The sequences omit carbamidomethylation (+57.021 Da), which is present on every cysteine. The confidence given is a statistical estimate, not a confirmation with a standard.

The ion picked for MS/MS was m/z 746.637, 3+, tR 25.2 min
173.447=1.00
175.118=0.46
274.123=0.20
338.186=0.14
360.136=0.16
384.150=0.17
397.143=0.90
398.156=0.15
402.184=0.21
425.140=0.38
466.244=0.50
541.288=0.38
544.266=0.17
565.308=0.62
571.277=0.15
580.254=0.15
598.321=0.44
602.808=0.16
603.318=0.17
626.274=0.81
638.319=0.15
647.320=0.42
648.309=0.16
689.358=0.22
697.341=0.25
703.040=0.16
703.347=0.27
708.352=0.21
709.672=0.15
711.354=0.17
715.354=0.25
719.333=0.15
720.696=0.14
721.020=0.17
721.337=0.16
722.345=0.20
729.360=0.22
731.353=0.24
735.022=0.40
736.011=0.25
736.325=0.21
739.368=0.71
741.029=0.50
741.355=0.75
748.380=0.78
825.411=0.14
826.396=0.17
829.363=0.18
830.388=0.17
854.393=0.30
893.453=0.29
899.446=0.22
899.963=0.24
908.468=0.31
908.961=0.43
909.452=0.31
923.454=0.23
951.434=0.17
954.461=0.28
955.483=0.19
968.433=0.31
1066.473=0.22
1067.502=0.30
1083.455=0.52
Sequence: LCQAAEDM(ox)GYDNDICGYAR
Posterior probability: 0.99
Not ruled out: -
PTMs: oxidation on M8; Calculated monoisotopic mass: 2236.8824 Da; Bonds covered: 10 of 18; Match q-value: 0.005; Protein: R-phenyllactate dehydratase, medium subunit (fldB, D5RC20); Protein's organism: Fusobacterium nucleatum; Residues the ladder does not order: L1-C2, E6-Y10, G16-A18
Peak identities: 626.274 y5, 739.368 y6, 1083.455 y9, 466.244 y4, 175.118 y1, 968.433 y8, 854.393 y7, 402.184 b3, 274.123 b2, 722.345 y6-NH3, 544.266 b5, 360.136 CQA internal

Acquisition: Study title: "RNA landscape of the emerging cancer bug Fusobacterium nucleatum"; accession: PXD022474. The sample under study is from Fusobacterium nucleatum subsp. nucleatum ATCC 23726. The sample: strain: ATCC 23726. Protease used: trypsin. Instrument = Orbitrap Fusion; fragmentation = HCD.